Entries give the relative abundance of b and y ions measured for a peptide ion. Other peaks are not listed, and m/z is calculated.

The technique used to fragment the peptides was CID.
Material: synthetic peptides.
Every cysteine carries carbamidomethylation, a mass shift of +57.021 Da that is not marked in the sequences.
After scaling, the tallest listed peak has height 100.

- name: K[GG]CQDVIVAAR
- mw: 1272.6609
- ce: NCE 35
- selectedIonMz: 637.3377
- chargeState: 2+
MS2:
Mz=246.1561 intensity=13 annotation=y2
Mz=317.1932 intensity=51 annotation=y3
Mz=403.1758 intensity=28 annotation=b2
Mz=416.2616 intensity=67 annotation=y4
Mz=516.2687 intensity=8 annotation=y9^2
Mz=529.3456 intensity=68 annotation=y5
Mz=531.2344 intensity=14 annotation=b3
Mz=550.2819 intensity=1 annotation=b9^2
Mz=628.4141 intensity=86 annotation=y6
Mz=646.2614 intensity=8 annotation=b4
Mz=743.4410 intensity=43 annotation=y7
Mz=745.3298 intensity=30 annotation=b5
Mz=858.4138 intensity=33 annotation=b6
Mz=871.4996 intensity=100 annotation=y8
Mz=957.4822 intensity=39 annotation=b7
Mz=1028.5193 intensity=14 annotation=b8
Mz=1031.5303 intensity=28 annotation=y9
Mz=1099.5564 intensity=10 annotation=b9

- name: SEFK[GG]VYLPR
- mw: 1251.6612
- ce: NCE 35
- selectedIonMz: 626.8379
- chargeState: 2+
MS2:
Mz=217.0819 intensity=5 annotation=b2
Mz=272.1717 intensity=61 annotation=y2
Mz=364.1503 intensity=4 annotation=b3
Mz=385.2558 intensity=52 annotation=y3
Mz=445.2664 intensity=9 annotation=y6^2
Mz=518.8005 intensity=100 annotation=y7^2
Mz=539.7820 intensity=2 annotation=b8^2
Mz=548.3191 intensity=58 annotation=y4
Mz=583.3218 intensity=2 annotation=y8^2
Mz=606.2882 intensity=24 annotation=b4
Mz=647.3875 intensity=45 annotation=y5
Mz=705.3566 intensity=30 annotation=b5
Mz=868.4199 intensity=40 annotation=b6
Mz=889.5254 intensity=17 annotation=y6
Mz=981.5040 intensity=69 annotation=b7
Mz=1036.5939 intensity=8 annotation=y7
Mz=1078.5568 intensity=3 annotation=b8

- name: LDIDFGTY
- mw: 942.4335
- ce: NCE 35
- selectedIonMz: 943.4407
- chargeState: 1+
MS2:
Mz=340.1503 intensity=2 annotation=y3
Mz=457.2293 intensity=2 annotation=b4
Mz=487.2187 intensity=6 annotation=y4
Mz=602.2457 intensity=8 annotation=y5
Mz=604.2977 intensity=21 annotation=b5
Mz=661.3192 intensity=14 annotation=b6
Mz=715.3297 intensity=7 annotation=y6
Mz=762.3668 intensity=100 annotation=b7
Mz=830.3567 intensity=3 annotation=y7

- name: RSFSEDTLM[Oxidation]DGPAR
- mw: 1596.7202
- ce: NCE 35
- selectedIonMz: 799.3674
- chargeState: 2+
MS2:
Mz=400.2303 intensity=100 annotation=y4
Mz=607.2834 intensity=9 annotation=b5
Mz=722.3104 intensity=45 annotation=b6
Mz=876.4244 intensity=32 annotation=y8
Mz=991.4513 intensity=5 annotation=y9
Mz=1198.5045 intensity=86 annotation=b10

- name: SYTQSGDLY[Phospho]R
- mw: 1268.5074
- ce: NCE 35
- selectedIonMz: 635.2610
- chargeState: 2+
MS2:
Mz=251.1026 intensity=15 annotation=b2
Mz=352.1503 intensity=18 annotation=b3
Mz=418.1486 intensity=20 annotation=y2
Mz=459.6895 intensity=8 annotation=y7^2
Mz=480.2089 intensity=10 annotation=b4
Mz=510.2133 intensity=100 annotation=y8^2
Mz=531.2327 intensity=19 annotation=y3
Mz=567.2409 intensity=22 annotation=b5
Mz=591.7450 intensity=10 annotation=y9^2
Mz=624.2624 intensity=5 annotation=b6
Mz=646.2596 intensity=14 annotation=y4
Mz=703.2811 intensity=61 annotation=y5
Mz=739.2893 intensity=6 annotation=b7
Mz=790.3131 intensity=90 annotation=y6
Mz=852.3734 intensity=12 annotation=b8
Mz=918.3717 intensity=11 annotation=y7
Mz=1019.4194 intensity=37 annotation=y8
Mz=1095.4031 intensity=9 annotation=b9